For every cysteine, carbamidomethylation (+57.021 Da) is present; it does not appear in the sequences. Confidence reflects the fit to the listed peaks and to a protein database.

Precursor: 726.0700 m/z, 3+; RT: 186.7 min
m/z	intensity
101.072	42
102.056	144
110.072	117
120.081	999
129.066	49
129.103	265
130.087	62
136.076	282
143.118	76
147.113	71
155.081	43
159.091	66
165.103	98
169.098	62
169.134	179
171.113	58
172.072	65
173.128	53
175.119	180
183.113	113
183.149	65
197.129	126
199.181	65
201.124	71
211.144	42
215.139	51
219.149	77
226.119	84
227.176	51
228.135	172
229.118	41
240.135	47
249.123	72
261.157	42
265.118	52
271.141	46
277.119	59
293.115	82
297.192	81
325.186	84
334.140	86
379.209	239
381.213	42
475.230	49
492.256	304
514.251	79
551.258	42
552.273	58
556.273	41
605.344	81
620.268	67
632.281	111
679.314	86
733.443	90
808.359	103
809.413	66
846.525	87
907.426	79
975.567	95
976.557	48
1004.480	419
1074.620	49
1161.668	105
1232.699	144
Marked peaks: 101.072 [a2], 102.056 [E immonium], 120.081 [F immonium], 129.066 [b2], 136.076 [Y immonium], 175.119 [y1], 228.135 [b3], 271.141 [internal-GNV], 334.140 [internal-FEG], 475.230 [y4-NH3], 492.256 [y4], 605.344 [y5], 733.443 [y6], 846.525 [y7], 975.567 [y8], 1074.620 [y9], 1161.668 [y10], 1232.699 [y11]
Likeliest peptide: GAVFEGLGNVASVELKIPGYR 90%
Modifications: none
Molecular formula: C99H158N26O29
Theoretical neutral mass: 2175.1688 Da
Error: +8.9 ppm
Bond coverage: 11 of 20
Residues the ladder does not order: G1-A2, F4-V10, P18-Y20

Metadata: Sample species: Homo sapiens. The proteins underwent trypsin digestion. The experiment used HCD for fragmentation.